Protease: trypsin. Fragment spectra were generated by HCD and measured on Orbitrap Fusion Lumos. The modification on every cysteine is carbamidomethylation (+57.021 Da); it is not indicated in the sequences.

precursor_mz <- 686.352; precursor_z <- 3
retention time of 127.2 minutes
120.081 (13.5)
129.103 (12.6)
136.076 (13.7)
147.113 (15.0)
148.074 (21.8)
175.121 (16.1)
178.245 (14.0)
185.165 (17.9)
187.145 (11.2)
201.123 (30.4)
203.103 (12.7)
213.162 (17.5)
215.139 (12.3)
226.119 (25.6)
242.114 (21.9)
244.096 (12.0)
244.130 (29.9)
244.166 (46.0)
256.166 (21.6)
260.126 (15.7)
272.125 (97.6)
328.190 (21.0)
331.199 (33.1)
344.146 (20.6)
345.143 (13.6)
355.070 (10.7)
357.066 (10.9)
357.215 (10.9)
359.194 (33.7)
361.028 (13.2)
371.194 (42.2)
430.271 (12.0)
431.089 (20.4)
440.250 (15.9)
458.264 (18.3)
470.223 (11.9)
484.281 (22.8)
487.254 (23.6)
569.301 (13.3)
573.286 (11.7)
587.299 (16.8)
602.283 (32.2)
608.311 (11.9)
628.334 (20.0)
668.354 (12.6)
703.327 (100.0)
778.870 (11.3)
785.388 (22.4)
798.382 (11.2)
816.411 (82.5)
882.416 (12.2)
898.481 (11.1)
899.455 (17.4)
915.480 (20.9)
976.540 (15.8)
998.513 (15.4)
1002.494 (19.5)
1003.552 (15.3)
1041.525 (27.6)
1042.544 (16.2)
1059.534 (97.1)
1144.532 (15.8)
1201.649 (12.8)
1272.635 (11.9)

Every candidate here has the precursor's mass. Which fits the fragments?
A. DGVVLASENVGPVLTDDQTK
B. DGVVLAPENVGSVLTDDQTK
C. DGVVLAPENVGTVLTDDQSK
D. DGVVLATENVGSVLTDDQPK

Candidate D. Matched b and y ions stand at 5 for A, 4 for B, 4 for C and 15 for D.

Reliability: 98%
Fragment annotation: 703.33 y6 | 272.13 b3 | 1059.53 y10 | 816.41 y7 | 244.17 y2 | 371.19 b4 | 602.28 y5 | 244.13 y4^2+ | 1041.53 y10-18 | 226.12 QP internal | 487.25 y4 | 484.28 b5 | 256.17 GVV internal | 915.48 y8 | 185.17 VL-28 internal | 213.16 VL internal | 899.46 b9 | 998.51 b10 | 147.11 y1 | 345.14 TEN internal | 129.10 y1-18 | 215.14 LT internal | 882.42 b9-17 | 470.22 y4-17 | 1272.64 y12 | 778.87 y15-17^2+ | 187.15 LT-28 internal | 357.22 GSVL internal